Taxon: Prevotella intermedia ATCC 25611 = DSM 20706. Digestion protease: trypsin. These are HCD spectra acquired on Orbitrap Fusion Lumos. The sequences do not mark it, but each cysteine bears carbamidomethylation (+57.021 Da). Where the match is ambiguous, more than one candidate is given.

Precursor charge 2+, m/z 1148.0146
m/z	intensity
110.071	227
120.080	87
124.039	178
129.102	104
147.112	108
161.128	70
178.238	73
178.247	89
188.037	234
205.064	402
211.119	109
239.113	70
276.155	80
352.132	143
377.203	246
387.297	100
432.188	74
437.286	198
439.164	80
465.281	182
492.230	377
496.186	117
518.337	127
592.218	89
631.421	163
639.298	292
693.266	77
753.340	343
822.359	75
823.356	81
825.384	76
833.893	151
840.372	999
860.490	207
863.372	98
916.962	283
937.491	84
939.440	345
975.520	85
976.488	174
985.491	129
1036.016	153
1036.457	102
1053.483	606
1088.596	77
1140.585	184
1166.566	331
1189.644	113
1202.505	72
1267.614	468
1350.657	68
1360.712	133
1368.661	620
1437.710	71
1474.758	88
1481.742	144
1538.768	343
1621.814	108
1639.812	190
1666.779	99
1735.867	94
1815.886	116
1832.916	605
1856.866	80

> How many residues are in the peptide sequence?
21 residues in total.

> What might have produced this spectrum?
GM[Oxidation]FSGCTGLTTLNVSNFDTEK - 99%

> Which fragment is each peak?
147.112: y1 | 276.155: y2 | 377.203: y3 | 492.230: y4 | 639.298: y5 | 753.340: y6 | 840.372: y7 | 939.440: y8 | 1053.483: y9 | 1166.566: y10 | 1267.614: y11 | 1368.661: y12 | 1481.742: y13 | 1538.768: y14 | 1639.812: y15 | 1856.866: y17 | 205.064: b2 | 352.132: b3 | 439.164: b4 | 496.186: b5 | 129.102: y1-H2O | 822.359: y7-H2O | 1036.457: y9-NH3 | 1350.657: y12-H2O | 1621.814: y15-H2O | 432.188: b5-CH4SO | 592.218: b6-CH4SO | 693.266: b7-CH4SO | 863.372: b9-CH4SO | 120.080: Imm-F